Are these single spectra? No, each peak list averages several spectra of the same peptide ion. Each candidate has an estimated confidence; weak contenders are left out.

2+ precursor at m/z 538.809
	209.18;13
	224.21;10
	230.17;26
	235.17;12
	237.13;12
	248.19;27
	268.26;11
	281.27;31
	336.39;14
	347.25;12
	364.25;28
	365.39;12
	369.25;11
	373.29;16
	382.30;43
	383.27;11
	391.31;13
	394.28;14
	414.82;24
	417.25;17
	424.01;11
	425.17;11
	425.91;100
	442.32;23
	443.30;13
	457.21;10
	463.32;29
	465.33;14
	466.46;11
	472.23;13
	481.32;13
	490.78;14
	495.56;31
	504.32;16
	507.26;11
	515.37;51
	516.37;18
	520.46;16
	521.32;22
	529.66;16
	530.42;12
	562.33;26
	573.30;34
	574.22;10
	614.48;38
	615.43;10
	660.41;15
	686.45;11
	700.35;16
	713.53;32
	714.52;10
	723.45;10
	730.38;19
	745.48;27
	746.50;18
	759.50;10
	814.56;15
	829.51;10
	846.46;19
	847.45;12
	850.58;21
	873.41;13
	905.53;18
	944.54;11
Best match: PEHVVPAVTK
Reliability: very high, 99%
Competing matches: none
Formula: C49H81N13O14
Monoisotopic mass: 1075.6026 Da
Share of listed intensity explained: 39%
Bond coverage: 6 of 9
Protein match: Oligopeptidase A (prlC, P27298)
Position in protein: 19-28
Peak assignments: 248.19 (y2); 347.25 (y3); 515.37 (y5); 614.48 (y6); 713.53 (y7); 850.58 (y8); 425.91 (y8^2); 364.25 (b3); 463.32 (b4); 562.33 (b5); 730.38 (b7); 829.51 (b8); 230.17 (y2-H2O); 209.18 (b2-H2O); 516.37 (y5 isotope); 615.43 (y6 isotope); 714.52 (y7 isotope)

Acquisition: Taxon: Escherichia coli. These are HCD spectra. MS2 resolution: low (0.5 m/z tolerance).